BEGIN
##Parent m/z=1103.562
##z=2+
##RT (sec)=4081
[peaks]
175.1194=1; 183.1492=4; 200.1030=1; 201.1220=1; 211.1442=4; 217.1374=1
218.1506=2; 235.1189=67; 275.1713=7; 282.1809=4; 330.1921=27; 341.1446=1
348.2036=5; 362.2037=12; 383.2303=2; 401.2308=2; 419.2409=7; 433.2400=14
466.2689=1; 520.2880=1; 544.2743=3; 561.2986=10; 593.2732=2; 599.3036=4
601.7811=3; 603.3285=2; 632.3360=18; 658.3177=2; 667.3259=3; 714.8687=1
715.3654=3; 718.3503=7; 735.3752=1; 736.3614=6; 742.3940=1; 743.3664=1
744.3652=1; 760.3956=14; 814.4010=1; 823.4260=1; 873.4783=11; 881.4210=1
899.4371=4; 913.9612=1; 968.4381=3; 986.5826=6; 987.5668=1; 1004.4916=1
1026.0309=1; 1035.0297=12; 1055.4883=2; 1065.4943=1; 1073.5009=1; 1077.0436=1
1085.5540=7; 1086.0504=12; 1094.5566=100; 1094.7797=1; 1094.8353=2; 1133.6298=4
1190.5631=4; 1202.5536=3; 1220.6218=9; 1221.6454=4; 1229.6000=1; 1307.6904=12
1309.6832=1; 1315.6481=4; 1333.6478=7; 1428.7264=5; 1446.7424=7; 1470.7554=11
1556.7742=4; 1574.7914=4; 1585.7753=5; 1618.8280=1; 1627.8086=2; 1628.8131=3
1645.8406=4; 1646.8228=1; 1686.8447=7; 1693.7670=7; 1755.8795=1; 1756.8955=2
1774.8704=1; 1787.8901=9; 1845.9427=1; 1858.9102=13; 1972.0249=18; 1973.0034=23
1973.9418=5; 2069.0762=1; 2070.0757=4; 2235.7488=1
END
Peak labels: 218.1506 = y2; 275.1713 = y3; 362.2037 = y4; 433.2400 = y5; 561.2986 = y6; 632.3360 = y7; 760.3956 = y8; 873.4783 = y9; 1133.6298 = y11; 1307.6904 = y13; 1470.7554 = y14; 1585.7753 = y15; 1686.8447 = y16; 1787.8901 = y17; 1858.9102 = y18; 1972.0249 = y19; 2069.0762 = y20; 1035.0297 = y20^2+; 235.1189 = b2; 348.2036 = b3; 419.2409 = b4; 520.2880 = b5; 736.3614 = b7; 899.4371 = b8; 1073.5009 = b10; 1333.6478 = b12; 667.3259 = b12^2+; 1446.7424 = b13; 1574.7914 = b14; 1645.8406 = b15; 823.4260 = b15^2+; 201.1220 = y2-NH3; 544.2743 = y6-NH3; 742.3940 = y8-H2O; 743.3664 = y8-NH3; 1026.0309 = y20-H2O^2+; 330.1921 = b3-H2O; 401.2308 = b4-H2O; 603.3285 = b6-H2O; 718.3503 = b7-H2O; 881.4210 = b8-H2O; 968.4381 = b9-H2O; 1055.4883 = b10-H2O; 1202.5536 = b11-H2O; 601.7811 = b11-H2O^2+; 1315.6481 = b12-H2O; 658.3177 = b12-H2O^2+; 1428.7264 = b13-H2O; 714.8687 = b13-H2O^2+; 1556.7742 = b14-H2O; 1627.8086 = b15-H2O; 1628.8131 = b15-NH3; 814.4010 = b15-H2O^2+; 1755.8795 = b16-H2O; 913.9612 = b17-H2O^2+; 1094.5566 = parent-H2O^2+; 183.1492 = int PL-CO; 200.1030 = int QA; 211.1442 = int PL; 282.1809 = int PLA; 383.2303 = int PLAT; 599.3036 = int PLATTD; 1756.8955 = b16-H2O iso1
Shortlist:
1. HPLATTDYSSFLLQAQASGAK - confident, 99%
Modifications: none; Elemental formula: C98H152N26O32; Monoisotopic mass: 2205.1066 Da; Protein: Amino acid/amide ABC transporter substrate-binding protein, HAAT family (Pden_1717, A1B2S0); Neutral mass: 2205.109 Da

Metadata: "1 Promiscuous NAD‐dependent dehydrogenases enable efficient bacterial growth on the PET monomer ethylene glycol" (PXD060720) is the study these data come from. The sample was prepared from Paracoccus denitrificans SD1. Sample conditions: material: cells. The peptides come from proteins digested with trypsin. Instrument = Orbitrap Exploris 480; fragmentation = HCD.